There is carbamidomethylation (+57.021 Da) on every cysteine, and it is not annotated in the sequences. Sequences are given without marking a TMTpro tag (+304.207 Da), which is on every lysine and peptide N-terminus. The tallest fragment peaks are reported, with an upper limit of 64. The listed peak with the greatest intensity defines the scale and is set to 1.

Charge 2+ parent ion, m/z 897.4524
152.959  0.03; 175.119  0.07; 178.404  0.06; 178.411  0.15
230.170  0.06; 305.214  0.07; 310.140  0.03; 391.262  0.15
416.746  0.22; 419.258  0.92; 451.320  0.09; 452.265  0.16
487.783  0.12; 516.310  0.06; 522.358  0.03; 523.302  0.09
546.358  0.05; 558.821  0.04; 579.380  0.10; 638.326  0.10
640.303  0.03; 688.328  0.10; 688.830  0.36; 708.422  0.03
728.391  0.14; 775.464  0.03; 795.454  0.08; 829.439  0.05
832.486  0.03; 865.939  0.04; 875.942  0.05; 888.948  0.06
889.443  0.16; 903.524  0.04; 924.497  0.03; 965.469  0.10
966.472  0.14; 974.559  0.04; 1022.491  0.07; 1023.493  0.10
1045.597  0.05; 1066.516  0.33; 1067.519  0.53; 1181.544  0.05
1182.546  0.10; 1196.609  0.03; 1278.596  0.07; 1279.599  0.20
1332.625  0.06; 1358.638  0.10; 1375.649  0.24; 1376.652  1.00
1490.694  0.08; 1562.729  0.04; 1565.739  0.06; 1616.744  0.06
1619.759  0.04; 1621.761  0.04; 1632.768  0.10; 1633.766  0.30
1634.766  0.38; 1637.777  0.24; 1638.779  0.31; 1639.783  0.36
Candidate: NPPDTPTESQFTR
Confidence: 99%
Modifications: only the fixed ones
Calculated monoisotopic mass: 1792.8916 Da
Precursor error: -0.8 ppm
Source protein: Arginyl-tRNA--protein transferase 1 (ATE1, O95260)
Protein positions: 305-317
Species: Homo sapiens
Observed mass: 1792.890 Da
Ion assignments: 175.119 y1+ | 305.214 cleaved tag | 310.140 int PPD | 391.262 a1+ | 419.258 b1+ | 516.310 b2+ | 638.326 y5+ | 688.328 y12++ | 728.391 b4+ | 829.439 b5+ | 888.948 p-NH3++ | 965.469 y8+ | 1066.516 y9+ | 1181.544 y10+ | 1278.596 y11+ | 1375.649 y12+

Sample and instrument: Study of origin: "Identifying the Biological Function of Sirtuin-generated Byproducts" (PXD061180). Taxon: Homo sapiens. Experimental condition: strain: HCT116; material: cell lysate; extract: soluble fraction after 48-58 °C heat gradient; multiplexed treatments: water control, O-acetyl-ADP-ribose, ADP-ribose, nicotinamide, NAD, AMP (1 mM each). Digestion: trypsin. For these measurements the instrument was Orbitrap Fusion Lumos and fragmentation was done by HCD.